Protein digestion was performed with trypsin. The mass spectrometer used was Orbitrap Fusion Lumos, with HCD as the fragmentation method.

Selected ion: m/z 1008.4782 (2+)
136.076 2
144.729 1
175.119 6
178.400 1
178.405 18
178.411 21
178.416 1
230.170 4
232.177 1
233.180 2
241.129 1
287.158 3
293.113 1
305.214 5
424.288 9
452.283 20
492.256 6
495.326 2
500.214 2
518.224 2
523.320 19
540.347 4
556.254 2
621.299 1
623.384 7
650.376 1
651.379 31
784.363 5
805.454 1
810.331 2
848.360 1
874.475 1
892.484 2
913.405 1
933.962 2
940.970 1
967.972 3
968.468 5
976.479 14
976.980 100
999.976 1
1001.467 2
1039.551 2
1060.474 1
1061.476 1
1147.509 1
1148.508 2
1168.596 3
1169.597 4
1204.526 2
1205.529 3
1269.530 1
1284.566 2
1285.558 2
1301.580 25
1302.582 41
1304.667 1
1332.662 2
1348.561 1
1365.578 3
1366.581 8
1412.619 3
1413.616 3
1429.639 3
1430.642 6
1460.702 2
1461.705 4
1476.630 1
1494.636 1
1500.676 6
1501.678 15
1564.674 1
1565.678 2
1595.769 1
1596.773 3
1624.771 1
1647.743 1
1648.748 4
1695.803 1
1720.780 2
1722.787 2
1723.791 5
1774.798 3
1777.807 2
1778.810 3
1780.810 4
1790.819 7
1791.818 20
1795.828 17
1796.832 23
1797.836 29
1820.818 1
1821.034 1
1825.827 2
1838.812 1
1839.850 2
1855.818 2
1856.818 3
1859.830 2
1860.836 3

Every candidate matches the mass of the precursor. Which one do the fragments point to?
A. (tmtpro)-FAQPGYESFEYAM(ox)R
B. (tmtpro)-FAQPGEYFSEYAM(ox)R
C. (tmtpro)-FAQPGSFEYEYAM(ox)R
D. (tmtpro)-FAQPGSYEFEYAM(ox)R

Answer: C
How many b and y ions match? 9 for A, 9 for B, 13 for C and 10 for D.

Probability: 0.99
Annotated peaks: immonium Y = 136.076, y1 = 175.119, cleaved tag = 305.214, a1 = 424.288, b1 = 452.283, y4-64 = 492.256, a2 = 495.326, b2 = 523.320, y4 = 556.254, y5-64 = 621.299, a3 = 623.384, b3 = 651.379, y6-64 = 784.363, b5 = 805.454, y6 = 848.360, b6-18 = 874.475, b6 = 892.484, y7-64 = 913.405, parent-64^2+ = 976.479, b7 = 1039.551, y8-64 = 1060.474, y8-64 M+1 = 1061.476, y9-64 = 1147.509, b8 = 1168.596, b8 M+1 = 1169.597, y10-64 = 1204.526, y11-64 = 1301.580, y11-17 = 1348.561, y11 = 1365.578, y12-64 = 1429.639, b10 = 1460.702, y13-64 = 1500.676, y13 = 1564.674, y13 M+1 = 1565.678